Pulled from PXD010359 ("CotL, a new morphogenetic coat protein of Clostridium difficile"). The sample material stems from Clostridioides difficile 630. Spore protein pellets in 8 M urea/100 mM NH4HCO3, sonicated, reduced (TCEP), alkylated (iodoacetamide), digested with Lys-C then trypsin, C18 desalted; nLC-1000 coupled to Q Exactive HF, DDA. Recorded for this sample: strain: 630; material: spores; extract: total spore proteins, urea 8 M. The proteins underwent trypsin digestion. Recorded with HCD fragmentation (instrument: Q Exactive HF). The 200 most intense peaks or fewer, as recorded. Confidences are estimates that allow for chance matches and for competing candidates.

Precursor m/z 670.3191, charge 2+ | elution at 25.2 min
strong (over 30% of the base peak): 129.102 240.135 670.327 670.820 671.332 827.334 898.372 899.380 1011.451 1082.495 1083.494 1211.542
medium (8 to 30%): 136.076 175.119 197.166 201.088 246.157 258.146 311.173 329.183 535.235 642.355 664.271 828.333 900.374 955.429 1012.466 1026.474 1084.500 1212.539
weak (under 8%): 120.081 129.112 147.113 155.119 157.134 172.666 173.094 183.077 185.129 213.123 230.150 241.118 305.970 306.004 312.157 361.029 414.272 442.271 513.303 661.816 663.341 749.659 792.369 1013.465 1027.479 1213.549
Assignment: KEALAYEC[Carbamidomethyl]EAR
Probability correct: 0.99
Modifications: carbamidomethylation on C8 | Formula: C56H90N16O20S | Error: -0.1 ppm | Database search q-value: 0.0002 | Source protein: Uncharacterized protein (CD630_15810, Q186D6) | Protein positions: 84-94 | Organism: Clostridioides difficile | Precursor neutral mass: 1338.624 Da
Assigned peaks: 129.112 imm R, 136.076 imm Y, 157.134 internal-AL-CO, 173.094 internal-EA-CO, 175.119 y1, 183.077 internal-EA-H2O, 185.129 internal-AL, 201.088 internal-EA, 230.150 a2, 240.135 b2-H2O, 241.118 b2-NH3, 246.157 y2, 258.146 b2, 311.173 b3-H2O, 312.157 b3-NH3, 329.183 b3, 414.272 a4, 442.271 b4, 513.303 b5, 535.235 y4, 661.816 p-NH3^2, 664.271 y5, 827.334 y6, 828.333 y6 isotope, 898.372 y7, 899.380 y7 isotope, 1011.451 y8, 1082.495 y9, 1083.494 y9 isotope, 1084.500 y9 2nd isotope, 1211.542 y10, 1212.539 y10 isotope, 1213.549 y10 2nd isotope